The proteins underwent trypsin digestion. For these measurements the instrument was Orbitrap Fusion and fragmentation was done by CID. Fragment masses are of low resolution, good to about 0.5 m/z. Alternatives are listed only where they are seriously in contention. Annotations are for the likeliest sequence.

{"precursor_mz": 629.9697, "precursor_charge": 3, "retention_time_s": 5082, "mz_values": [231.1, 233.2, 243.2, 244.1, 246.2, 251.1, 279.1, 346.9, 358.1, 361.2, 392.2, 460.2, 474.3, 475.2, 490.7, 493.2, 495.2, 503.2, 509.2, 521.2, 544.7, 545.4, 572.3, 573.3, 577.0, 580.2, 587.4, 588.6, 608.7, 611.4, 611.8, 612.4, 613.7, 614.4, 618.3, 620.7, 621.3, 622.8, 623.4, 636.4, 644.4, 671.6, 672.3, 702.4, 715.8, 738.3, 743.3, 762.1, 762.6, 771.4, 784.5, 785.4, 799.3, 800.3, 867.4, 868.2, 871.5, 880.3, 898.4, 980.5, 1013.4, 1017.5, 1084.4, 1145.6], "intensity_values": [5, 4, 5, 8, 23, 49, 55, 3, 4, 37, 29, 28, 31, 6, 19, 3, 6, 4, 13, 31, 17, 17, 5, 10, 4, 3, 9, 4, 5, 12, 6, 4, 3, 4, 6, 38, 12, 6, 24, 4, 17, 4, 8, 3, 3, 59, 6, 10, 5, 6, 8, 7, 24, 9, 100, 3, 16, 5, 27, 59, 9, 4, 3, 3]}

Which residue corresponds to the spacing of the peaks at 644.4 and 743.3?
A gap of 98.9 fits valine (V), residue mass 99.1.

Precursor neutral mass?
1886.887 Da = 3 × (m/z − 1.00728).

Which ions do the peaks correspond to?
244.1  y2
474.3  y4
475.2  y4 M+1
509.2  b8^2
544.7  b9^2
545.4  y5
573.3  b10^2
622.8  b11^2
644.4  y6
672.3  b12^2
743.3  y7
771.4  y14^2
871.5  y9 or b16^2
1017.5  b8
1145.6  b10

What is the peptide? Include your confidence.
M(ox)AQFTHWVAGVVADDPK
Confidence in the match: 0.99
Alternatives: none close

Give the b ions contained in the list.
b8, b9, b10, b11 and b12.

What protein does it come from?
Rab GDP dissociation inhibitor (AB1Y20_017789, A0AB34JPE9), residues 149 to 165.

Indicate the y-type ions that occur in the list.
y2, y4, y5, y6, y7 and y14.

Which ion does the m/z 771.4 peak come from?
m/z 771.4 is assigned as y14^2, that is, the last 14 residues (FTHWVAGVVADDPK), charge 2+.